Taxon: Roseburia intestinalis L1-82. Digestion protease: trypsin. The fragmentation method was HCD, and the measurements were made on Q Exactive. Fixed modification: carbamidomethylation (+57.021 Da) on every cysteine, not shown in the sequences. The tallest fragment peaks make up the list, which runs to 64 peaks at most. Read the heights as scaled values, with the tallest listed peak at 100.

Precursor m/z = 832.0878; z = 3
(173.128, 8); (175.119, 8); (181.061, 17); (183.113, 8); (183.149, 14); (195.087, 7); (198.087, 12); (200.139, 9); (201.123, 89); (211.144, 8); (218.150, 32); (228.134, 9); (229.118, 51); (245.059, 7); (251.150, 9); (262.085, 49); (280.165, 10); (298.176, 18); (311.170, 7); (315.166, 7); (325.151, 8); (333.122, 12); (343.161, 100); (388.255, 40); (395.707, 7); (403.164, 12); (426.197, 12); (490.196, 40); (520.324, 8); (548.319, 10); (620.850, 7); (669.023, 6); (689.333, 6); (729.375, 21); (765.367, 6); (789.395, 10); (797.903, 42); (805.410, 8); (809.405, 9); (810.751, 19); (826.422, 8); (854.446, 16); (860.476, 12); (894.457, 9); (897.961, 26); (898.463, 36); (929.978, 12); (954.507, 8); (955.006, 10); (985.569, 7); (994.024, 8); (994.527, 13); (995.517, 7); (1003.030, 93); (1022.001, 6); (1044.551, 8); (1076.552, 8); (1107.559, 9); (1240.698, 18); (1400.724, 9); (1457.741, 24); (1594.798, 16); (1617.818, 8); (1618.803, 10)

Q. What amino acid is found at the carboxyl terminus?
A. Lysine, written K.

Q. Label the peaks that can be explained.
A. y(2) +AK 218.150; y(4) +GL 388.255; y(11) 1240.698; y(11) 2+ 620.850; y(12) +C 1400.724; y(13) +G 1457.741; y(13) 2+ 729.375; y(14) +H 1594.798; y(14) 2+ 797.903; y(15) 2+ +I 854.446; y(16) 2+ +S 897.961; y(17) 2+ +L 954.507; y(18) 2+ +P 1003.030; y(19) 2+ +M[Oxidation] 1076.552; b(2) +DL 229.118; b(3) +N 343.161; b(4) +M[Oxidation] 490.196; b(14) 2+ 789.395; y(2)-H2O 200.139; y(18)-H2O 2+ 994.024; y(19)-CH4SO 2+ 1044.551; b(3)-H2O 325.151; b(4)-CH4SO 426.197; a(2) 201.123; a(3) 315.166; precursor-CH4SO 3+ 810.751; int. PL-CO 183.149; int. HG 195.087; int. PL 211.144; int. LN 228.134; int. IH 251.150; int. NM[Oxidation] 262.085; int. PLS-H2O 280.165; int. PLS 298.176; int. PLSIH 548.319; y(16) 2+ iso1 898.463; y(17) 2+ iso1 955.006; y(18)-H2O 2+ iso1 994.527

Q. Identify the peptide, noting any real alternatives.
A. DLNM[Oxidation]PLSIHGCPIIREEDGLAK
Match confidence: very strong
Not ruled out: -

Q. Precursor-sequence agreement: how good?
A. The m/z calculates to 832.0858, so the error is +2.4 ppm.

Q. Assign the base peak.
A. The ion b(3) gives the peak at m/z 343.161; it corresponds to the first 3 residues (DLN), charge 1+.

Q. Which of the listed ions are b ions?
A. b2, b3, b4 and b14.